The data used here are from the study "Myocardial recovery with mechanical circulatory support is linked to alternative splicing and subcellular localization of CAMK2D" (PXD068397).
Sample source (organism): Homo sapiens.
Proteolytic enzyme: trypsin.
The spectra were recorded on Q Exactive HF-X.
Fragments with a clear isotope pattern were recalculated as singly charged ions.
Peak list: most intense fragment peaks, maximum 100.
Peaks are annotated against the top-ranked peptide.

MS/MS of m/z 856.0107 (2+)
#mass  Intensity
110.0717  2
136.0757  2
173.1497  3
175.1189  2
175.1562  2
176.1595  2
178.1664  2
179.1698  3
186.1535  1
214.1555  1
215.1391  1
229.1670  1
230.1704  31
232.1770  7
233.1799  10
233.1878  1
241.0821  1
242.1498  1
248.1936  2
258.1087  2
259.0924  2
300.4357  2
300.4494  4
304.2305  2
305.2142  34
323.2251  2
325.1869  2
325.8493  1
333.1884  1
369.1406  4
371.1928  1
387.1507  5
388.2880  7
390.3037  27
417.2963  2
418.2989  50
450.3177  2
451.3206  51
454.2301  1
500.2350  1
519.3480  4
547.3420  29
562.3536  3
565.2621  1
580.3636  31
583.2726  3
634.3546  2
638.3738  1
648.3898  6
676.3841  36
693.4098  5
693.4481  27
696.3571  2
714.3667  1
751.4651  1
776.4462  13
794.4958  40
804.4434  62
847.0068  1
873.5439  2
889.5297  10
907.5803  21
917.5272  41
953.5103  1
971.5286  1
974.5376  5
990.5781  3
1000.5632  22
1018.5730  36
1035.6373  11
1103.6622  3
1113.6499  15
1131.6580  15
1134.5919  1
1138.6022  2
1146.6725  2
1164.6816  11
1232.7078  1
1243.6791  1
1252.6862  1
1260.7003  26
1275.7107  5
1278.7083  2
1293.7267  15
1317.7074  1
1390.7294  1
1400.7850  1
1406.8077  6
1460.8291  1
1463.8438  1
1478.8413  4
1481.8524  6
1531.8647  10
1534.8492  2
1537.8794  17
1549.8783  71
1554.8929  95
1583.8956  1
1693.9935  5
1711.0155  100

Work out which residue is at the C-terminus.
Lysine [K].

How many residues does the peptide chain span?
Length: 9 residues.

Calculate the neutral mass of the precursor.
Multiplying (m/z − 1.00728) by 2 gives a neutral mass of 1710.007 Da.

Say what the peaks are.
451.3206 y1 +K[+304.2071] | 580.3636 y2 +E | 693.4481 y3 +L | 794.4958 y4 +T | 907.5803 y5 +L | 1035.6373 y6 +Q | 1164.6816 y7 +E | 1293.7267 y8 +E | 418.2989 b1 +[+304.2071]-I | 547.3420 b2 +E | 676.3841 b3 +E | 804.4434 b4 +Q | 917.5272 b5 +L | 1018.5730 b6 +T | 1131.6580 b7 +L | 1260.7003 b8 +E | 562.3536 y2-18 | 1146.6725 y7-18 | 1275.7107 y8-18 | 1000.5632 b6-18 | 1113.6499 b7-18 | 1243.6791 b8-17 | 390.3037 a1 | 519.3480 a2 | 648.3898 a3 | 776.4462 a4 | 889.5297 a5 | 990.5781 a6 | 1103.6622 a7 | 1232.7078 a8 | 847.0068 p-18^2+ | 1711.0155 p | 214.1555 int(QL-28) | 215.1391 int(LT) | 241.0821 int(EE-18) | 242.1498 int(QL) | 258.1087 int(EQ) | 259.0924 int(EE) | 369.1406 int(EEQ-18) | 371.1928 int(EQL) | 387.1507 int(EEQ) | 500.2350 int(EEQL) | 305.2142 tag ion

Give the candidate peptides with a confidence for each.
- [+304.2071]-IEEQLTLEK[+304.2071] | very high, 99%

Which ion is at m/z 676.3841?
The peak at m/z 676.3841 is the ion b3, which here means the first 3 residues (IEE), charge 1+.

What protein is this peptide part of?
Leukocyte elastase inhibitor (SERPINB1, P30740), residues 246 to 254.

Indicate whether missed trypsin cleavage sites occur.
None were missed.